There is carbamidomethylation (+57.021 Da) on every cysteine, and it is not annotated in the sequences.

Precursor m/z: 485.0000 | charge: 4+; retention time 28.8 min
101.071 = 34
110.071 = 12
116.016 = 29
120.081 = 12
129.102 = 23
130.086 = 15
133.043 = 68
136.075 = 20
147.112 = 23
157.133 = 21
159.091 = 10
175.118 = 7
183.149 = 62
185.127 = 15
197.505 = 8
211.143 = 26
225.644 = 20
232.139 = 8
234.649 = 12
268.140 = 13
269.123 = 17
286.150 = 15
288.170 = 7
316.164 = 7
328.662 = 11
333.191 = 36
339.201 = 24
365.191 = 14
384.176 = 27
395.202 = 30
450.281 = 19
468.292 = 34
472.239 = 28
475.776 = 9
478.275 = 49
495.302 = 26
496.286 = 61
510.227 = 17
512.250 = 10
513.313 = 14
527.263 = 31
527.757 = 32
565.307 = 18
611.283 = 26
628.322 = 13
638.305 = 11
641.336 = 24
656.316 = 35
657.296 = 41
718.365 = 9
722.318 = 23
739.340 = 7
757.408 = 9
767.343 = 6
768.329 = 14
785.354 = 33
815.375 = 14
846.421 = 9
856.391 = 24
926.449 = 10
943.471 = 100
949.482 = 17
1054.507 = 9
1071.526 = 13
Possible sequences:
- ERPLCPLQPQNRDWK 0.99
Elemental formula: C84H133N27O24S; Calculated mass: 1935.9737 Da; Intensity explained: 63%; Bonds covered: 9 of 14; Protein: Clustered mitochondria protein homolog (CLUH, O75153); Organism: Homo sapiens; Order not fixed by the main ion series: E1-R2, P3-L4, P6-L7, N11-D13
Annotation: 147.112 (y1+), 333.191 (y2+), 718.365 (y5+), 846.421 (y6+), 943.471 (y7+), 472.239 (y7++), 1071.526 (y8+), 641.336 (y10++), 286.150 (b2+), 496.286 (b4+), 656.316 (b5+), 328.662 (b5++), 129.102 (y1-H2O+), 130.086 (y1-NH3+), 316.164 (y2-NH3+), 926.449 (y7-NH3+), 1054.507 (y8-NH3+), 527.263 (y8-H2O++), 527.757 (y8-NH3++), 268.140 (b2-H2O+), 269.123 (b2-NH3+), 365.191 (b3-H2O+), 478.275 (b4-H2O+), 638.305 (b5-H2O+), 468.292 (a4+), 628.322 (a5+), 183.149 (PL-CO internal), 211.143 (PL internal), 339.201 (PLQ internal), 611.283 (PQNRD internal), 101.071 (Q immonium), 133.043 (C(cam) immonium), 159.091 (W immonium)

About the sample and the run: In terms of species, the sample is from Homo sapiens. Sample details: strain: HEK293; material: cells; extract: total proteome; method: SILAC labelling; fraction: 12. For digestion, trypsin was used. Fragmentation by HCD.